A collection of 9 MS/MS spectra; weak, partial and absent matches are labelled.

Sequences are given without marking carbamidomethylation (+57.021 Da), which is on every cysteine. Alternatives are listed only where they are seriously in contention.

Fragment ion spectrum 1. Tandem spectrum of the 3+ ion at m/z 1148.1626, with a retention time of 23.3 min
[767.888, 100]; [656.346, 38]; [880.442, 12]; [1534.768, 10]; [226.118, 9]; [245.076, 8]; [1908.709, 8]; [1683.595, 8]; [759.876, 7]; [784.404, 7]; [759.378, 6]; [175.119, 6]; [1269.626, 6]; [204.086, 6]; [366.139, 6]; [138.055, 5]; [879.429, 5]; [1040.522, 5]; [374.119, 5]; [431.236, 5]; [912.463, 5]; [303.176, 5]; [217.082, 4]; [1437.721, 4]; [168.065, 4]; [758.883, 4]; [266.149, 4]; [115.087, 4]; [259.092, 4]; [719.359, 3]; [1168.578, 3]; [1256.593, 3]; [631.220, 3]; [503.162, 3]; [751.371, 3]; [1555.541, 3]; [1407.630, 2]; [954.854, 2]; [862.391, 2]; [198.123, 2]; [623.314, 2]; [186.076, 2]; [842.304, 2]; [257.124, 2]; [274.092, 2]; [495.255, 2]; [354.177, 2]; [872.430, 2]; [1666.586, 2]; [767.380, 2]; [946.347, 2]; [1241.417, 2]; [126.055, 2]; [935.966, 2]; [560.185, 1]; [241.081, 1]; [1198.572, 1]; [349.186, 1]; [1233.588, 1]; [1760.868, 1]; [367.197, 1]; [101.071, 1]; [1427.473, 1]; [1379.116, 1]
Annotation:
ion	m/z
y(13)(2+)	767.888
y(5)	656.346
y(15)(2+)	880.442
y(13)	1534.768
int(QP)	226.118
b(2)	245.076
b(18)	1908.709
b(16)	1683.595
y(13)-NH3(2+) isotope	759.876
y(6)	784.404
y(13)-NH3(2+)	759.378
y(1)	175.119
y(10)	1269.626
y(8)	1040.522
b(3)	374.119
y(3)	431.236
y(7)	912.463
y(2)	303.176
a(2)	217.082
y(12)	1437.721
y(13)-H2O(2+)	758.883
int(PPA)	266.149
int(EE)	259.092
y(12)(2+)	719.359
y(9)	1168.578
b(6)	631.220
b(4)	503.162
b(15)	1555.541
b(18)(2+)	954.854
int(QP-CO)	198.123
int(PPATQQ)	623.314
b(16)(2+)	842.304
int(QQ)	257.124
int(PPATQ)	495.255
int(QQP)	354.177
y(6)-NH3	767.380
b(18)-NH3(2+)	946.347
b(12)	1241.417
y(16)-NH3(2+)	935.966
b(5)	560.185
int(EE-H2O)	241.081
y(21)(2+)	1198.572
int(PPAT)	367.197
immonium Q	101.071
b(14)	1427.473
Proposed sequence: DEEEGAGDEN(+0.98)GHGEQQPQPPATQQQQPQQQR - confident, 99%
Precursor error: -0.9 ppm | Bonds covered: 21 of 30 | From protein: Heterogeneous nuclear ribonucleoprotein U (HNRNPU, Q00839) | Protein positions: 147-177 | Residues whose order the peaks leave open: D1-E2, G7-N10, G11-H12, G13-E14, P17-Q18, P20-A21, P27-Q28

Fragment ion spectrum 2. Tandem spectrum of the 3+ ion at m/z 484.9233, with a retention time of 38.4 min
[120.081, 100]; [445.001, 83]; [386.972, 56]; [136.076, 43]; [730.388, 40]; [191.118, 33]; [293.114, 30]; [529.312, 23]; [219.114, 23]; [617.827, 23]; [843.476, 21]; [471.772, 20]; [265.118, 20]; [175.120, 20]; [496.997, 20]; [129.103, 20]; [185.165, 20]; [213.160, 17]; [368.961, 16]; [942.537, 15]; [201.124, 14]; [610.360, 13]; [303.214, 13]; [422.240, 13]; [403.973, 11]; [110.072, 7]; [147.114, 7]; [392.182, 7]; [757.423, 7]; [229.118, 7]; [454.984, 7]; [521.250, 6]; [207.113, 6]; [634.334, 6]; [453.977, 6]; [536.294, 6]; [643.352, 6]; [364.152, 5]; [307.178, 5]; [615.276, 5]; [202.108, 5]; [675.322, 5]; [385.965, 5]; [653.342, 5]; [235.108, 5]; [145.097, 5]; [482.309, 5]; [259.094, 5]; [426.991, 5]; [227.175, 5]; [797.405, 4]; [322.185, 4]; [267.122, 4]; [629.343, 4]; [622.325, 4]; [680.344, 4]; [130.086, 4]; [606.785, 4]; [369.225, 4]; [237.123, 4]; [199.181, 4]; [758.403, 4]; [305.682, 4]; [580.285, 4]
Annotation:
ion	m/z
immonium F	120.081
immonium Y	136.076
y(6)	730.388
a(2)	191.118
int(YE)	293.114
y(4)	529.312
b(2)	219.114
y(10)(2+)	617.827
y(7)	843.476
y(8)(2+)	471.772
int(YE-CO)	265.118
y(1)	175.120
int(VL-CO)	185.165
int(VL)	213.160
y(8)	942.537
int(LS)	201.124
y(2)	303.214
y(7)(2+)	422.240
int(YEV)	392.182
int(EV)	229.118
int(AY-CO)	207.113
y(9)(2+)	536.294
y(5)	643.352
int(AYE)	364.152
y(11)(2+)	653.342
int(AY)	235.108
y(5)(2+)	322.185
Proposed sequence: FAYEVLSNPEKR - confident, 99%
Precursor error: +4.9 ppm | Bonds covered: 10 of 11 | From protein: DnaJ homolog subfamily A member 2 (DNAJA2, O60884) | Protein positions: 52-63 | Residues whose order the peaks leave open: P9-E10

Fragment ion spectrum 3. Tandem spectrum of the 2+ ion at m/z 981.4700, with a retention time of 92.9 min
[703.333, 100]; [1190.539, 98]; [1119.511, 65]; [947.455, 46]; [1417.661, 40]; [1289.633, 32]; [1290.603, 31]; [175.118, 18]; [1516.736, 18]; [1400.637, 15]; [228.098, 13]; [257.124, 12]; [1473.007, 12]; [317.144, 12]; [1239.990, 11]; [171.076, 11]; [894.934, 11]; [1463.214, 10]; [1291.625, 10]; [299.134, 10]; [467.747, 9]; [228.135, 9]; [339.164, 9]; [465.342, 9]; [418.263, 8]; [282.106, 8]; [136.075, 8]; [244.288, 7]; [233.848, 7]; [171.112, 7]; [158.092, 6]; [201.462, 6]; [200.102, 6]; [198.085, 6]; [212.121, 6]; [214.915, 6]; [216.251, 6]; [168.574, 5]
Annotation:
ion	m/z
y(6)	703.333
y(11)	1190.539
y(10)	1119.511
y(8)	947.455
y(13)	1417.661
y(1)	175.118
y(14)	1516.736
y(13)-NH3	1400.637
b(3)-H2O	228.098
int(GAQ)	257.124
b(4)	317.144
b(2)-H2O	171.076
b(4)-H2O	299.134
int(QV)	228.135
int(VA)	171.112
y(1)-NH3	158.092
int(AQ)	200.102
Proposed sequence: STGAQVQVAGDMLPNSTER as its M+1 isotope - probable, 90%
Bonds covered: 8 of 18 | Residues whose order the peaks leave open: S1-A4, Q7-V8, G10-D11, M12-L13, P14-E18

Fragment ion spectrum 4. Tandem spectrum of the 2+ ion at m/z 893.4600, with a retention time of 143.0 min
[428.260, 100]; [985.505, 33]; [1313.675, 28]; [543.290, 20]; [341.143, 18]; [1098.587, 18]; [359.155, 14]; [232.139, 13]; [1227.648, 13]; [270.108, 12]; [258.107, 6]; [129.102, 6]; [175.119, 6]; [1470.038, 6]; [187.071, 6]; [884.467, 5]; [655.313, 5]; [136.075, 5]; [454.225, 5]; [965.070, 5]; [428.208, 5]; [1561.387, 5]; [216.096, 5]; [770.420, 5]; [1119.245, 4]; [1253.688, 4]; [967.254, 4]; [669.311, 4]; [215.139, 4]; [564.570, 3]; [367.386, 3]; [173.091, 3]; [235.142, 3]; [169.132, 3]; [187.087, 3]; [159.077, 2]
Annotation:
ion	m/z
y(4)	428.260
y(9)	985.505
y(12)	1313.675
y(5)	543.290
b(4)-H2O	341.143
y(10)	1098.587
b(4)	359.155
y(2)	232.139
b(3)	258.107
y(1)	175.119
b(2)	187.071
y(8)	884.467
b(5)-H2O	454.225
int(SQ)	216.096
y(7)	770.420
b(7)-H2O	669.311
int(TL)	215.139
int(AT)	173.091
a(2)	159.077
Proposed sequence: ADATLSQITNNIDPVGR as its M+1 isotope - probable, 90%
Bonds covered: 12 of 16 | From protein: Guanine nucleotide-binding protein G(I)/G(S)/G(T) subunit beta-1 (GNB1, P62873) | Protein positions: 26-42 | Residues whose order the peaks leave open: A1-D2, S6-Q7, N11-I12, P14-V15

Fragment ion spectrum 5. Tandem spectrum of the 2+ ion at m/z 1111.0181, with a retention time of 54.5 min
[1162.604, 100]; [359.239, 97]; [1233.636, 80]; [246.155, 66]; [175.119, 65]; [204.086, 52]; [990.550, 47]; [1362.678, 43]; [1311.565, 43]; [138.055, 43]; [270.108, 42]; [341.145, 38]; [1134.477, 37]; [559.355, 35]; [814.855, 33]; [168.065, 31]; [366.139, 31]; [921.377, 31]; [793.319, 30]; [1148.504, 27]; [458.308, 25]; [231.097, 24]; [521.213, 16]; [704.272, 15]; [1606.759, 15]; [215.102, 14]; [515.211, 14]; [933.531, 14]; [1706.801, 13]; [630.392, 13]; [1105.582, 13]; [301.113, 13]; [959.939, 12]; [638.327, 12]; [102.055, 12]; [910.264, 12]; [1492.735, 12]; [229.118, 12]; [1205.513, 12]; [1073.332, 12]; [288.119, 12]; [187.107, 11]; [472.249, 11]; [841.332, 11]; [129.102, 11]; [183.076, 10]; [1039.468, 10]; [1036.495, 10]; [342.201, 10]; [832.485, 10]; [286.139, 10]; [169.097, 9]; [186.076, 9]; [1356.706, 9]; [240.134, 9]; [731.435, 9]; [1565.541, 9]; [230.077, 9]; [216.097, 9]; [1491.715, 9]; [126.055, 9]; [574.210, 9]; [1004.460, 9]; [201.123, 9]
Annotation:
ion	m/z
y(12)	1162.604
y(3)	359.239
y(13)	1233.636
y(2)	246.155
y(1)	175.119
y(10)	990.550
y(14)	1362.678
y(5)	559.355
y(4)	458.308
b(2)	215.102
b(5)	515.211
y(9)	933.531
y(17)	1706.801
y(6)	630.392
y(11)	1105.582
int(ANN(+0.98))	301.113
y(19)-NH3(2+)	959.939
immonium E	102.055
a(2)	187.107
b(8)-H2O	841.332
y(8)	832.485
b(3)	286.139
y(7)	731.435
int(NN(+0.98))	230.077
int(TN)	216.097
y(15)	1491.715
int(TV)	201.123
Proposed sequence: DVANN(+0.98)TNEEAGDGTTTATVLAR - likely, 65%; alternatively DVAN(+0.98)NTNEEAGDGTTTATVLAR - unlikely, 25%; alternatively DVANNTN(+0.98)EEAGDGTTTATVLAR - unlikely, 5%
From protein: 60 kDa heat shock protein, mitochondrial (HSPD1, P10809) | Protein positions: 100-121

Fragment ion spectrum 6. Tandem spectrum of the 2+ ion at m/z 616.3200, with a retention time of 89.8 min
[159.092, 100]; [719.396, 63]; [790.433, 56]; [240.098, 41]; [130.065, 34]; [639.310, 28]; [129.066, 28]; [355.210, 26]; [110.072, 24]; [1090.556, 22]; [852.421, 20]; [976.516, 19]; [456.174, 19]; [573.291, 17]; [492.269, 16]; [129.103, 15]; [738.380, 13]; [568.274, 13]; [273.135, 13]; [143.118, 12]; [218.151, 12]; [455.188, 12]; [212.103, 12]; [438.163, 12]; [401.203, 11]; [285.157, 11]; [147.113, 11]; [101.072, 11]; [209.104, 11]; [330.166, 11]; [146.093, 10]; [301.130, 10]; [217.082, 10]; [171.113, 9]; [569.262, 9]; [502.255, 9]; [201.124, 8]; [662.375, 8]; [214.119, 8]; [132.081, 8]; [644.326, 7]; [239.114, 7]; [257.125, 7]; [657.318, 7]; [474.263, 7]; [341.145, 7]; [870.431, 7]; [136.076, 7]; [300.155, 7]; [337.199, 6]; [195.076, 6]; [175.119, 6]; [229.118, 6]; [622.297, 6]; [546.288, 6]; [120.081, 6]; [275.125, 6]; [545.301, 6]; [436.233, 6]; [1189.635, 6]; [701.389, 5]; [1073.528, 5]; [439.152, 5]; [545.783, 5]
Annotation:
ion	m/z
immonium W	159.092
y(7)	719.396
y(8)	790.433
int(AG)	129.066
y(3)	355.210
immonium H	110.072
y(10)	1090.556
y(9)	976.516
y(4)	492.269
y(1)-H2O	129.103
int(NW-CO)	273.135
int(GL-CO)	143.118
y(2)	218.151
y(1)	147.113
int(AG-CO)	101.072
int(HA)	209.104
int(NW)	301.130
int(GL)	171.113
y(2)-NH3	201.124
y(6)	662.375
y(3)-H2O	337.199
y(10)(2+) isotope	546.288
int(HH)	275.125
y(10)-NH3	1073.528
y(10)(2+)	545.783
Proposed sequence: (+42.01)-VNWAGGLHHAK - confident, 99%
Precursor error: -0.3 ppm | Bonds covered: 9 of 10 | Residues whose order the peaks leave open: G6-L7

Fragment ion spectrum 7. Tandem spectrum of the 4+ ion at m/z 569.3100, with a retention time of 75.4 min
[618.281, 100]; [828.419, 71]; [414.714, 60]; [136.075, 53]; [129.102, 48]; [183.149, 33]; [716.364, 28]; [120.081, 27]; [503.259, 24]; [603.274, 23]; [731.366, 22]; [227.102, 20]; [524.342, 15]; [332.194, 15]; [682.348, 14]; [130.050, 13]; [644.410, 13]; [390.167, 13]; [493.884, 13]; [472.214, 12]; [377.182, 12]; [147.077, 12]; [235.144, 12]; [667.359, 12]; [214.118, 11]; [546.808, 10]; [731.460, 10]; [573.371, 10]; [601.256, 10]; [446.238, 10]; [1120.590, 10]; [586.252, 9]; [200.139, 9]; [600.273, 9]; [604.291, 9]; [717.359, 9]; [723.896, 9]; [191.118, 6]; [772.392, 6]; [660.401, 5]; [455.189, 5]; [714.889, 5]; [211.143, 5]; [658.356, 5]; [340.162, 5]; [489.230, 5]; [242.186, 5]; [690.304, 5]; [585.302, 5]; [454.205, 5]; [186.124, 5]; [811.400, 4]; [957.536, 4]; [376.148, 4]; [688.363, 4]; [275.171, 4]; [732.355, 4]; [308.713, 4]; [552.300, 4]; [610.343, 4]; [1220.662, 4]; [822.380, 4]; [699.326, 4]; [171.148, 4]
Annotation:
ion	m/z
y(6)	618.281
y(8)	828.419
y(8)(2+)	414.714
immonium Y	136.075
int(LP-CO)	183.149
int(PEYVNL)	716.364
immonium F	120.081
y(5)	503.259
int(PEYVN)	603.274
y(7)	731.366
int(PE)	227.102
y(3)	332.194
y(1)-NH3	130.050
b(6)	644.410
int(PEY)	390.167
int(YVN)	377.182
y(1)	147.077
b(12)(2+)	667.359
int(VN)	214.118
b(5)	573.371
y(6)-NH3	601.256
y(4)	446.238
b(10)	1120.590
int(KA)	200.139
b(13)(2+)	723.896
y(14)(2+)	772.392
b(13)-H2O(2+)	714.889
int(LP)	211.143
b(12)-H2O(2+)	658.356
int(PEYV)	489.230
b(2)	242.186
int(GK)	186.124
y(8)-NH3	811.400
b(9)	957.536
y(2)	275.171
b(10)-NH3(2+)	552.300
b(11)(2+)	610.343
Proposed sequence: LKAFLASPEYVNLPIN(+0.98)GNGKQ - probable, 95%
Precursor error: +2.3 ppm | Bonds covered: 16 of 20 | From protein: Glutathione S-transferase P (GSTP1, P09211) | Protein positions: 190-210 | Residues whose order the peaks leave open: L1-K2, A3-L5, P8-E9

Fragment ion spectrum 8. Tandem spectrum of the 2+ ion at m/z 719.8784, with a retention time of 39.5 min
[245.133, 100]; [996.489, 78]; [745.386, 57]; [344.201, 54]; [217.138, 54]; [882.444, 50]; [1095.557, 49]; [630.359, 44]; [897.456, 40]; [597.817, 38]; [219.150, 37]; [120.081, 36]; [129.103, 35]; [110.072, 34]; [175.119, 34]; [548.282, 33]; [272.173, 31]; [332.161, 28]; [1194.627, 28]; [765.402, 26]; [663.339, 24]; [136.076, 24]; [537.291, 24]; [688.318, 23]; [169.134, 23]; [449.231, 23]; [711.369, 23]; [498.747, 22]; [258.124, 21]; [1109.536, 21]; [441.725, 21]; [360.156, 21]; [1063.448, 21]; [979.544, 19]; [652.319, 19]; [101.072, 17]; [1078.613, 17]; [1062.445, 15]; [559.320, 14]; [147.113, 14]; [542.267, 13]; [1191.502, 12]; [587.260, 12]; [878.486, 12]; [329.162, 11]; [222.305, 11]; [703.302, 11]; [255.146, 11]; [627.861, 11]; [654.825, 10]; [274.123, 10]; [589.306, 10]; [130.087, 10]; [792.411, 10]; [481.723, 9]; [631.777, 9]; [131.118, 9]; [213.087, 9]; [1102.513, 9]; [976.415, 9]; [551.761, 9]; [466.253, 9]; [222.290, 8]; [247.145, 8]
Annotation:
ion	m/z
b(2)	245.133
y(9)	996.489
y(7)	745.386
b(3)	344.201
a(2)	217.138
y(8)	882.444
y(10)	1095.557
y(6)	630.359
y(11)(2+)	597.817
immonium H	110.072
y(1)	175.119
y(10)(2+)	548.282
y(2)	272.173
y(11)	1194.627
y(12)(2+)	663.339
p-NH3(2+)	711.369
y(9)(2+)	498.747
y(8)(2+)	441.725
y(5)	559.320
y(2)-NH3	255.146
y(12)-NH3(2+)	654.825
y(11)-NH3(2+)	589.306
Proposed sequence: IMVVNHDASSIPR - confident, 99%
Precursor error: +1.7 ppm | Bonds covered: 10 of 12 | From protein: RNA cytosine C(5)-methyltransferase NSUN2 (NSUN2, Q08J23) | Protein positions: 236-248 | Residues whose order the peaks leave open: S9-I11

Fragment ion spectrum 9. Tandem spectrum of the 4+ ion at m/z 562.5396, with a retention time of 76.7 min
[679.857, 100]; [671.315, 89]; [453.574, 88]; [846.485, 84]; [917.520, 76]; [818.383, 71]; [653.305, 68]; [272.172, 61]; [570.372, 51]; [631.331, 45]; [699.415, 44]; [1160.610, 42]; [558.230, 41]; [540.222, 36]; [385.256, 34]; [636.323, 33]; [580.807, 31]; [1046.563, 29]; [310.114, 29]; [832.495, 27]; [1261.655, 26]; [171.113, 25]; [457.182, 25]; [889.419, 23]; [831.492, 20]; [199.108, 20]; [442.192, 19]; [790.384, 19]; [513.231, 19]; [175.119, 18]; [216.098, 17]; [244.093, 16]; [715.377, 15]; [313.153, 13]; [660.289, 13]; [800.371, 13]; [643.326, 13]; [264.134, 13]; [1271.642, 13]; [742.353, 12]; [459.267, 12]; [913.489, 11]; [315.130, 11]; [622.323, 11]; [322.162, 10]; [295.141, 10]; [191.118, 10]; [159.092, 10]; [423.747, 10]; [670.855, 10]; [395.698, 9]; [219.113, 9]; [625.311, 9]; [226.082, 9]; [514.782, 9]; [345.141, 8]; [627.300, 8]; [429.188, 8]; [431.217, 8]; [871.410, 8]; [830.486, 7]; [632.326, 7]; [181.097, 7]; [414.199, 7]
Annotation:
ion	m/z
y(12)(2+)	679.857
b(6)	671.315
y(12)(3+)	453.574
y(7)	846.485
y(8)	917.520
b(7)	818.383
b(6)-H2O	653.305
y(5)	570.372
y(11)(2+)	631.331
y(6)	699.415
y(10)	1160.610
b(5)	558.230
b(5)-H2O	540.222
y(10)(2+)	580.807
y(9)	1046.563
b(3)	310.114
y(11)	1261.655
int(PT-CO)	171.113
b(4)	457.182
b(8)	889.419
int(PT)	199.108
int(PTNE)	442.192
a(7)	790.384
int(PTNEA)	513.231
int(TN)	216.098
int(NE)	244.093
y(13)(2+)	715.377
int(PTN)	313.153
b(7)-H2O	800.371
y(8)(2+)	459.267
int(NEA)	315.130
y(11)-H2O(2+)	622.323
int(PTN-H2O)	295.141
int(FA-CO)	191.118
y(7)(2+)	423.747
y(12)-H2O(2+)	670.855
int(FA)	219.113
int(NE-H2O)	226.082
y(9)-H2O(2+)	514.782
int(TNE)	345.141
a(4)	429.188
b(8)-H2O	871.410
int(PT-H2O)	181.097
Proposed sequence: DGHFTLFAPTNEAFEKLPRG - probable, 90%
Precursor error: +7.7 ppm | Bonds covered: 13 of 19 | From protein: Periostin (POSTN, Q15063) | Protein positions: 266-285 | Residues whose order the peaks leave open: D1-H3, K16-G20

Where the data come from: Sample from Homo sapiens. Dissociation method: HCD.